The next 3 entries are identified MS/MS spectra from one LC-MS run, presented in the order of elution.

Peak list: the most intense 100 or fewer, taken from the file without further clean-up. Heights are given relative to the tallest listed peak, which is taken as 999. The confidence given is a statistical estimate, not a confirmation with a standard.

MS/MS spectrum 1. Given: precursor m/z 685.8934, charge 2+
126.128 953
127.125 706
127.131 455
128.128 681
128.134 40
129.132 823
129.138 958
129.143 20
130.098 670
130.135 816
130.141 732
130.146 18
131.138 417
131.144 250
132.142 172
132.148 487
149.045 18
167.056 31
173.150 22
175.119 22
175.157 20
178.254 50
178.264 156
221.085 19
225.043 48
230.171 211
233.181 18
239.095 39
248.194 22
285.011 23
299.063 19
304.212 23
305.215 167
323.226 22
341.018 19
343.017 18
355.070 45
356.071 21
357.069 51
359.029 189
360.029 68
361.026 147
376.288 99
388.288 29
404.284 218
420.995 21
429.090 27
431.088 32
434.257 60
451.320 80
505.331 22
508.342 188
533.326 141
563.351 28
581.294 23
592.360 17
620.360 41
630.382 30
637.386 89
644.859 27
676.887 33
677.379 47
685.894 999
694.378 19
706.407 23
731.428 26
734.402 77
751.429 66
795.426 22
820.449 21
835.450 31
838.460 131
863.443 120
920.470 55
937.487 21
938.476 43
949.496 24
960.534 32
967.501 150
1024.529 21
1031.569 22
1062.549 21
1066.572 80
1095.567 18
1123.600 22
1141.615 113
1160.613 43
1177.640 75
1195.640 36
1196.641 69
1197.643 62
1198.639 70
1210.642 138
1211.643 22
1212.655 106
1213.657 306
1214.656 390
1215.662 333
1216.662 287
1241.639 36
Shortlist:
1) [TMTpro]-VESNEGK[TMTpro] [confident, 99%]
Modified residues: a TMTpro tag on the N-terminus and a TMTpro tag on K7; Formula: C46[13C]14H101N11[15N]4O20; Share of listed intensity explained: 69%; Bonds covered: 6 of 6
Peak identities: 126.13: reporter | 127.13: reporter | 127.13: reporter | 128.13: reporter | 128.13: reporter | 129.13: reporter | 129.14: reporter | 129.14: reporter | 130.14: reporter | 130.14: reporter | 130.15: reporter | 131.14: reporter | 131.14: reporter | 132.14: reporter | 132.15: reporter | 305.22: tag ion | 376.29: a1 | 404.28: b1 | 451.32: y1 | 505.33: a2 | 508.34: y2 | 533.33: b2 | 592.36: a3 | 620.36: b3 | 637.39: y3 | 676.89: parent-H2O++ | 677.38: parent-NH3++ | 685.89: parent++ | 706.41: a4 | 734.40: b4 | 751.43: y4 | 820.45: y5-H2O | 835.45: a5 | 838.46: y5 | 863.44: b5 | 920.47: b6 | 949.50: y6-H2O | 967.50: y6

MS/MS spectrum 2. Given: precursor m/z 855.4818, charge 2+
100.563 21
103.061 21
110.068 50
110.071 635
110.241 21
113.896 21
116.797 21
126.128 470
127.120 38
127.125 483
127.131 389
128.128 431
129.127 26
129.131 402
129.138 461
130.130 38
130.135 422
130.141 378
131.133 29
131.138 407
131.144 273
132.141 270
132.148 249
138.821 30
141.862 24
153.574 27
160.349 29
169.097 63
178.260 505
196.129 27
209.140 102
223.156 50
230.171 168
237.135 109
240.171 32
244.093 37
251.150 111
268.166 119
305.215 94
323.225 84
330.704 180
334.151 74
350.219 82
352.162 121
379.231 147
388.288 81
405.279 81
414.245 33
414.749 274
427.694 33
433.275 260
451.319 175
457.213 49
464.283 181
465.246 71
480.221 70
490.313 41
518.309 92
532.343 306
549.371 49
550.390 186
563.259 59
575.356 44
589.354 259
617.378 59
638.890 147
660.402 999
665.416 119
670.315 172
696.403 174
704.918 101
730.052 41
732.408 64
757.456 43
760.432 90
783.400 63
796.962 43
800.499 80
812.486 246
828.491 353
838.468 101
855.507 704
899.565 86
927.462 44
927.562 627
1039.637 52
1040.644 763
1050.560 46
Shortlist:
1) [TMTpro]-QVQPAVLHVDQTA [confident, 99%]
Modified residues: a TMTpro tag on the N-terminus; Formula: C69[13C]7H125N19[15N]2O23; Share of listed intensity explained: 73%; Bonds covered: 11 of 12; Protein's organism: Mus musculus
Peak identities: 110.07: immonium H | 126.13: reporter | 127.12: reporter | 127.13: reporter | 127.13: reporter | 128.13: reporter | 129.13: reporter | 129.13: reporter | 129.14: reporter | 130.13: reporter | 130.14: reporter | 130.14: reporter | 131.13: reporter | 131.14: reporter | 131.14: reporter | 132.14: reporter | 132.15: reporter | 169.10: int PA | 209.14: int HV-CO | 223.16: int LH-CO | 237.14: int HV | 244.09: int DQ | 251.15: int LH | 268.17: int PAV | 305.22: tag ion | 350.22: int VLH | 352.16: int HVD | 405.28: a1 | 433.28: b1 | 465.25: int LHVD | 480.22: int HVDQ | 518.31: int PAVLH | 532.34: b2 | 589.35: b8++ | 617.38: int PAVLHV | 638.89: b9++ | 660.40: b3 | 670.32: y6 | 696.40: b10++ | 757.46: b4 | 760.43: b11++ | 783.40: y7 | 800.50: a5 | 828.49: b5 | 899.57: a6 | 927.56: b6 | 1040.64: b7 | 1050.56: y10

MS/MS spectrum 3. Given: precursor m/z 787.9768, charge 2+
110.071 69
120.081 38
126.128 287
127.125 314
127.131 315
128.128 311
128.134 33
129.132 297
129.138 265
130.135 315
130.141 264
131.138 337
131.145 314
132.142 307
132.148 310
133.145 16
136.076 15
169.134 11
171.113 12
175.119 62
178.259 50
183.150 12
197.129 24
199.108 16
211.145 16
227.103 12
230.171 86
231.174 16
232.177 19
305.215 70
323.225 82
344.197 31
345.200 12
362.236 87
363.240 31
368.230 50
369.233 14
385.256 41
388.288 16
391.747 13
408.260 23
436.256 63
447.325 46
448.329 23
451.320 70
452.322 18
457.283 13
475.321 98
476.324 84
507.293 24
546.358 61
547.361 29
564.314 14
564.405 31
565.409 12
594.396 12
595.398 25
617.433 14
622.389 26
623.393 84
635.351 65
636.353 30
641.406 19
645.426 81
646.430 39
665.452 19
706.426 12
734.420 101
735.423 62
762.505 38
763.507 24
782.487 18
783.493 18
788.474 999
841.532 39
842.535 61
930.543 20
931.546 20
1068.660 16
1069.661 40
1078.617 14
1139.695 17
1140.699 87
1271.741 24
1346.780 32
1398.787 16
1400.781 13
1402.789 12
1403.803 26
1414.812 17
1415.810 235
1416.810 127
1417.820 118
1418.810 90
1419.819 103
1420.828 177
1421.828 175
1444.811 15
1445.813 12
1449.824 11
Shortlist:
1) [TMTpro]-MAGAVPVFIPLR [confident, 99%]
Modified residues: a TMTpro tag on the N-terminus; Formula: C68[13C]7H124N16[15N]2O16S; Share of listed intensity explained: 53%; Bonds covered: 8 of 11; Protein's organism: Mus musculus
Peak identities: 120.08: immonium F | 126.13: reporter | 127.13: reporter | 127.13: reporter | 128.13: reporter | 128.13: reporter | 129.13: reporter | 129.14: reporter | 130.14: reporter | 130.14: reporter | 131.14: reporter | 131.15: reporter | 132.14: reporter | 132.15: reporter | 133.15: reporter | 175.12: y1 | 305.22: tag ion | 368.23: y3-NH3 | 369.23: y3-NH3 M+1 | 385.26: y3 | 408.26: a1 | 436.26: b1 | 507.29: b2 | 564.31: b3 | 635.35: b4 | 636.35: b4 M+1 | 706.43: a5 | 734.42: b5 | 735.42: b5 M+1 | 841.53: y7 | 930.54: b7 | 931.55: b7 M+1 | 1068.66: y10 | 1139.70: y11

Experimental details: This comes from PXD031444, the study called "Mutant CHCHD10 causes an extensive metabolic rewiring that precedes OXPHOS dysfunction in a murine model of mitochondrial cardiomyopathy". The specimen is from Mus musculus. Sample conditions: material: heart. Protein cleavage by trypsin. For these measurements the instrument was Orbitrap Fusion Lumos and fragmentation was done by HCD.